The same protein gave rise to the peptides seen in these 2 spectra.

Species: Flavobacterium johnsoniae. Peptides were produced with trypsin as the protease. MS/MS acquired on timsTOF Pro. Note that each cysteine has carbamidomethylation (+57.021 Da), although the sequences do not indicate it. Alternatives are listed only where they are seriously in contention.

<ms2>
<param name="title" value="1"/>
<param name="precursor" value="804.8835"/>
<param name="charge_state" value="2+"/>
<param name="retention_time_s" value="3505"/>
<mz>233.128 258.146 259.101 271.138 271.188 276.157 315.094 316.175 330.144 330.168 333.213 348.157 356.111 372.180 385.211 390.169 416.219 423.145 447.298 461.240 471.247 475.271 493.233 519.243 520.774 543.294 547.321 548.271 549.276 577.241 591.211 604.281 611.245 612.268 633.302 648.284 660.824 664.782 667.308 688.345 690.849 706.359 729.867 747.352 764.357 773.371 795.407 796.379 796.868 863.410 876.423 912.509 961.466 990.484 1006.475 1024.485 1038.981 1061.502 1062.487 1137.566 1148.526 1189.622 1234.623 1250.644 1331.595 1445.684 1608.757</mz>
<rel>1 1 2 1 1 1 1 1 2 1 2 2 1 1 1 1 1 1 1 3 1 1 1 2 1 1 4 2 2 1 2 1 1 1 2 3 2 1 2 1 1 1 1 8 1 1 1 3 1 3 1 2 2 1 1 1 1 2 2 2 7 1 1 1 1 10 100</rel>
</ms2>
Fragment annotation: 276.157 (y2), 519.243 (y4), 648.284 (y5), 747.352 (y6), 1061.502 (y8), 1148.526 (y9), 1445.684 (y12), 348.157 (b3), 461.240 (b4), 548.271 (b5), 961.466 (b8), 258.146 (y2-H2O), 1331.595 (y11-NH3), 330.144 (b3-H2O), 233.128 (a2), 796.379 (parent-NH3^2), 1608.757 (parent), 385.211 (int PSLS)
Leading candidate: YPSLSWQVENEEK (confidence 0.99)

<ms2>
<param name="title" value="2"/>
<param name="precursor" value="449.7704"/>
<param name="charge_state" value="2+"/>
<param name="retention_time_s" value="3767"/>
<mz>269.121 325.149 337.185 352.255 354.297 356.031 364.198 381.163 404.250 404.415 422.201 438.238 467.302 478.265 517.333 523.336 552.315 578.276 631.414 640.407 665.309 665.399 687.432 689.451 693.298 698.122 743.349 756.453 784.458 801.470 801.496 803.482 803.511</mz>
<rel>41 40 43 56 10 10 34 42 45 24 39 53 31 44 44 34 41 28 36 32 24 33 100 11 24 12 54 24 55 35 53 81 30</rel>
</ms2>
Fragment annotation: 404.250 (y4), 517.333 (y5), 687.432 (y7), 801.470 (y8), 269.121 (b3), 552.315 (b6), 665.399 (b7), 784.458 (y8-NH3), 364.198 (b4-H2O), 478.265 (b5-NH3)
Leading candidate: PNGLLGISK (confidence 0.99)

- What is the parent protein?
  DUF3570 domain-containing protein (SAMN05444388_12510, A0A1M5W928).

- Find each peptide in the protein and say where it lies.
  YPSLSWQVENEEK (118-130), PNGLLGISK (355-363).

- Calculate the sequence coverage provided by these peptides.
  22 of 392 residues; coverage 6%.